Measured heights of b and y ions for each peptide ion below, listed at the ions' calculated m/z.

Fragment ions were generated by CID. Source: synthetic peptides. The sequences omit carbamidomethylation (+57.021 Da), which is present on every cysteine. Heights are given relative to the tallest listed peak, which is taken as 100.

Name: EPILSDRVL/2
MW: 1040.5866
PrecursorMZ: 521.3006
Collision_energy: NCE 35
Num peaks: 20
227.1026 8 b2+
231.1703 4 y2+
295.1689 3 y5++
340.1867 4 b3+
351.7109 2 y6++
387.2714 9 y3+
406.2191 10 b7++
408.2529 29 y7++
453.2708 7 b4+
455.7533 12 b8++
456.7793 6 y8++
502.2984 43 y4+
540.3028 1 b5+
589.3304 100 y5+
655.3297 4 b6+
702.4145 43 y6+
811.4308 3 b7+
815.4985 10 y7+
910.4993 1 b8+
912.5513 1 y8+

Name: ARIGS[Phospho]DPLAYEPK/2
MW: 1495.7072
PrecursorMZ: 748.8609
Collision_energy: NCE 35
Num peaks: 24
228.1455 2 b2+
244.1656 24 y2+
341.2296 2 b3+
373.2082 5 y3+
398.2510 3 b4+
536.2715 10 y4+
565.2494 3 b5+
578.7498 4 y10++
607.3086 8 y5+
627.2817 2 b11++
635.2917 2 y11++
675.8081 2 b12++
680.2763 36 b6+
713.3423 3 y12++
720.3926 4 y6+
817.4454 100 y7+
890.4131 4 b8+
932.4724 16 y8+
961.4503 7 b9+
1099.4707 2 y9+
1124.5135 11 b10+
1156.4922 22 y10+
1253.5562 40 b11+
1269.5763 3 y11+

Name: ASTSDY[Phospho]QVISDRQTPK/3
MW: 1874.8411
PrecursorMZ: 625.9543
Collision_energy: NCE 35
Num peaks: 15
315.1901 8 y5++
416.2196 12 y7++
462.1831 3 b5+
473.2718 5 y4+
522.2958 2 y9++
586.3251 3 y10++
707.8400 22 y11++
765.3534 39 y12++
766.3249 3 b13++
808.8694 100 y13++
831.4319 2 y7+
833.2713 2 b7+
859.3932 81 y14++
865.3751 12 b15++
902.9093 10 y15++

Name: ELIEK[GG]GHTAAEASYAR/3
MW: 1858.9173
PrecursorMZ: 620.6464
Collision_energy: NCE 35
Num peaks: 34
243.1339 17 b2+
246.1561 2 y2+
348.6692 2 y6++
356.2180 3 b3+
384.1878 1 y7++
409.2194 11 y3+
419.7063 2 y8++
461.2431 5 b7++
470.2302 6 y9++
485.2606 6 b4+
496.2514 44 y4+
511.7669 4 b8++
538.7596 18 y10++
547.2855 6 b9++
567.2885 100 y5+
582.8040 18 b10++
647.3253 3 b11++
682.8439 5 b12++
688.3393 29 y12++
696.3311 22 y6+
726.3599 8 b13++
727.3985 6 b5+
752.8606 93 y13++
767.3682 25 y7+
784.4199 1 b6+
807.8915 11 b14++
809.4026 71 y14++
838.4053 9 y8+
843.4101 3 b15++
865.9446 8 y15++
921.4789 2 b7+
939.4531 6 y9+
1022.5266 3 b8+
1093.5636 2 b9+

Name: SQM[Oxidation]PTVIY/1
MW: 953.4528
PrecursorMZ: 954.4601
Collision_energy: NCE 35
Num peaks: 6
363.1333 2 b3+
561.2337 2 b5+
592.3341 26 y5+
660.3021 51 b6+
739.3695 11 y6+
773.3862 100 b7+

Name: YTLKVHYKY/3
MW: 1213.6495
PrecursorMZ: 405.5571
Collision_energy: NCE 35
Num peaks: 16
182.0812 6 y1+
237.1234 19 y3++
265.1183 12 b2+
305.6528 3 y4++
310.1761 2 y2+
355.1870 4 y5++
371.7159 2 b6++
419.2345 8 y6++
473.2395 6 y3+
475.7766 80 y7++
517.2951 10 b8++
526.3004 100 y8++
610.2984 3 y4+
709.3668 4 y5+
742.4246 1 b6+
837.4617 1 y6+

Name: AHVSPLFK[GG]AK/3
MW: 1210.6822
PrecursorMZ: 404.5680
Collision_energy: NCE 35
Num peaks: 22
147.1128 3 y1+
209.1033 4 b2+
218.1499 27 y2+
230.6475 3 y3++
246.6319 15 b5++
303.1739 23 b6++
304.1818 58 y4++
308.1717 3 b3+
360.7238 1 y5++
376.7081 26 b7++
395.2037 12 b4+
409.2502 2 y6++
452.7662 2 y7++
460.2878 68 y3+
492.2565 45 b5+
497.7771 31 b8++
502.3004 8 y8++
533.2957 6 b9++
605.3406 60 b6+
607.3562 100 y4+
720.4403 1 y5+
752.4090 10 b7+

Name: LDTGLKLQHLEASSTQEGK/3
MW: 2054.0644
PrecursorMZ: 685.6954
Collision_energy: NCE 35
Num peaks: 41
204.1343 2 y2+
229.1183 4 b2+
325.1612 2 y6++
330.1660 4 b3+
333.1768 2 y3+
368.6772 4 y7++
387.1874 4 b4+
435.2582 2 b8++
461.2354 2 y4+
468.7171 4 y9++
500.2715 13 b5+
503.7876 53 b9++
525.2591 7 y10++
560.3297 53 b10++
562.2831 18 y5+
593.7886 36 y11++
624.8510 69 b11++
628.3665 9 b6+
649.3151 36 y6+
657.8179 22 y12++
660.3695 51 b12++
703.8856 7 b13++
714.3599 16 y13++
736.3472 49 y7+
741.4505 7 b7+
747.4016 4 b14++
778.4073 40 y14++
797.9254 4 b15++
807.3843 71 y8+
834.9494 11 y15++
861.9547 9 b16++
863.4601 38 y16++
869.5091 18 b8+
913.9839 53 y17++
926.4760 42 b17++
936.4269 100 y9+
954.9867 18 b18++
971.4974 16 y18++
1006.5680 22 b9+
1049.5110 36 y10+
1186.5698 2 y11+

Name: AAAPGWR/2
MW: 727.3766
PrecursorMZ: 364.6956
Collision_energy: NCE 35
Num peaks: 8
143.0815 26 b2+
214.1186 41 b3+
258.1399 37 y4++
293.6584 67 y5++
311.1714 1 b4+
418.2197 3 y3+
515.2725 100 y4+
586.3096 36 y5+

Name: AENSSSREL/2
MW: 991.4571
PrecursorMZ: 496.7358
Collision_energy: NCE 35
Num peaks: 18
201.0870 38 b2+
261.1445 8 y2+
315.1299 11 b3+
339.6745 1 y6++
366.6672 3 b7++
396.6960 37 y7++
402.1619 25 b4+
417.2456 23 y3+
431.1885 55 b8++
461.2173 18 y8++
489.1940 30 b5+
504.2776 37 y4+
576.2260 4 b6+
591.3097 56 y5+
678.3417 44 y6+
732.3271 34 b7+
792.3846 100 y7+
861.3697 14 b8+

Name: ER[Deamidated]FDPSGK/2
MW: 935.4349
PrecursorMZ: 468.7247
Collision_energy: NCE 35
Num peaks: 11
204.1343 3 y2+
252.1266 6 y5++
287.1350 3 b2+
291.1663 3 y3+
325.6609 6 y6++
388.2191 100 y4+
404.2034 1 y7++
434.2034 1 b3+
503.2460 30 y5+
549.2303 14 b4+
650.3144 43 y6+

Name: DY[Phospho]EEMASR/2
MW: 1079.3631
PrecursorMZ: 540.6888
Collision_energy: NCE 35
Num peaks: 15
175.1190 8 y1+
232.6179 1 y4++
262.1510 43 y2+
333.1881 100 y3+
359.0639 61 b2+
464.2286 69 y4+
483.1754 4 y7++
488.1065 46 b3+
593.2712 44 y5+
617.1490 45 b4+
722.3138 85 y6+
748.1896 34 b5+
819.2267 30 b6+
906.2587 8 b7+
965.3434 2 y7+